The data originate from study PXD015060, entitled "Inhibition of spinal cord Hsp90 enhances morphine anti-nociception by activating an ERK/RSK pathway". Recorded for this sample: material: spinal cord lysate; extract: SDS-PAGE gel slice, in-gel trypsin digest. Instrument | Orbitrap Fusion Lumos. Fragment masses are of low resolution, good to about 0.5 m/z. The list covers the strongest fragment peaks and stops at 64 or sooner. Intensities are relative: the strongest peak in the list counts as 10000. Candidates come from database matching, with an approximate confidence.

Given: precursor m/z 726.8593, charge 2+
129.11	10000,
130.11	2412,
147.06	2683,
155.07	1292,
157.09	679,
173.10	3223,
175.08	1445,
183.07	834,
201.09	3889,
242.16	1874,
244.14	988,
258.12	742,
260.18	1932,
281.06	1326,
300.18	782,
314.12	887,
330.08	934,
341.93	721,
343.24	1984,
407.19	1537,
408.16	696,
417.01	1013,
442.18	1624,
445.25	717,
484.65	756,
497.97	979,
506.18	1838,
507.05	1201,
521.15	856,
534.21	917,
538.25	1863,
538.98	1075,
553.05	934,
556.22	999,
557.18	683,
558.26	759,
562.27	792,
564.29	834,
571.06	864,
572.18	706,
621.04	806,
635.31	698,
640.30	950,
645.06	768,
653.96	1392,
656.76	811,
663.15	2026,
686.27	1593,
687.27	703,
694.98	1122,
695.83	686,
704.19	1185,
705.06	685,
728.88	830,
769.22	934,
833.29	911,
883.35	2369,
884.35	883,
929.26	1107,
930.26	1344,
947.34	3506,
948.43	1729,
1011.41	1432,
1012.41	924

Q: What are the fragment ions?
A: y1-H2O+ = 129.11, y1+ = 147.06, a2+ = 173.10, b2-H2O+ = 183.07, b2+ = 201.09, y2-H2O+ = 242.16, y2+ = 260.18, b3+ = 314.12, b6++ = 343.24, y3+ = 407.19, b4+ = 442.18, y4+ or y8++ = 506.18, b5-H2O+ = 538.25, b5+ = 556.22, b8-NH3+ = 930.26, b8+ = 947.34, b8+ iso1 = 948.43, y8+ = 1011.41, y8+ iso1 = 1012.41

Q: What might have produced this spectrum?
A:
1. EALKNEM[+15.9949]DVM[+15.9949]IK - 0.99